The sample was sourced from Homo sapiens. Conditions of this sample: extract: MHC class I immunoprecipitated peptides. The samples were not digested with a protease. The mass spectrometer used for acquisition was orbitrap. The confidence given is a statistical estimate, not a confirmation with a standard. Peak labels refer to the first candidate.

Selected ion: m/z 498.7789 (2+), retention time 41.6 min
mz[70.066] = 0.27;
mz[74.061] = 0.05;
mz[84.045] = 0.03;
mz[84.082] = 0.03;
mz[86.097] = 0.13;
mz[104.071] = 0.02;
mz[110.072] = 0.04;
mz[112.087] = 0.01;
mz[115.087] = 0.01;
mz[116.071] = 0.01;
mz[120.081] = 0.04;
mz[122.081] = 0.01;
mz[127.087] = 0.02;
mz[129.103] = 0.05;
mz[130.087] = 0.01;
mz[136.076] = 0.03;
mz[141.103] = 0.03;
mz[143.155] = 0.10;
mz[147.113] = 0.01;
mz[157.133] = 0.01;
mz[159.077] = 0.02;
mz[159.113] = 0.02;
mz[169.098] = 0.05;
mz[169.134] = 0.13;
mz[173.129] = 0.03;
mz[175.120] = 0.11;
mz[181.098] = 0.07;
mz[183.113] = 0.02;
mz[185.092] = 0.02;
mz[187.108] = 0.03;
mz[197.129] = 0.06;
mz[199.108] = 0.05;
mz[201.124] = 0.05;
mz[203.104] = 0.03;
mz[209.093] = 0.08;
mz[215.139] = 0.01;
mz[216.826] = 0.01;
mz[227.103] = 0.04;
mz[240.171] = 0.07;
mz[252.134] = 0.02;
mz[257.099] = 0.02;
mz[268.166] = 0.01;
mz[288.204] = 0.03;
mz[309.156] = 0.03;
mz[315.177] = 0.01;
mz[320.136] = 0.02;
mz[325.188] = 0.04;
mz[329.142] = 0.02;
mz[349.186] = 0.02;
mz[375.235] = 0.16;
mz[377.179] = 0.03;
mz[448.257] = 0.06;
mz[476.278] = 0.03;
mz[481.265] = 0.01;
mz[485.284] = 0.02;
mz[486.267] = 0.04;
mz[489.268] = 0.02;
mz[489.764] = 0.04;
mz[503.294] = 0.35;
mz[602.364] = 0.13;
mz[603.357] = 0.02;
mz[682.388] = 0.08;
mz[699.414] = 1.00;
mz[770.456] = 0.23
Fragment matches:
699.41: y6
503.29: y4
70.07: P immonium
770.46: y7
375.24: y3
602.36: y5
86.10: L/I immonium
169.13: internal-PV-CO
175.12: y1
682.39: y6-NH3
209.09: b2-H2O
197.13: internal-PV
199.11: a2
201.12: internal-SL
169.10: internal-PA
227.10: b2
486.27: y4-NH3
325.19: internal-PVQ
141.10: internal-PA-CO
377.18: b4-H2O
173.13: internal-SL-CO
288.20: y2
84.05: E-H2O immonium
183.11: internal-SL-H2O
485.28: y4-H2O
268.17: internal-APV
112.09: R-NH3 immonium
Assignment: EPAPVQSLR [confident, 99%]
Mods: none | Formula: C43H73N13O14 | Monoisotopic mass: 995.5400 Da | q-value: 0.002 | Source protein: Glycoprotein endo-alpha-1,2-mannosidase-like protein (MANEAL, Q5VSG8) | Location: 92-100 | Taxon: Homo sapiens | Residues the ladder does not order: E1-P2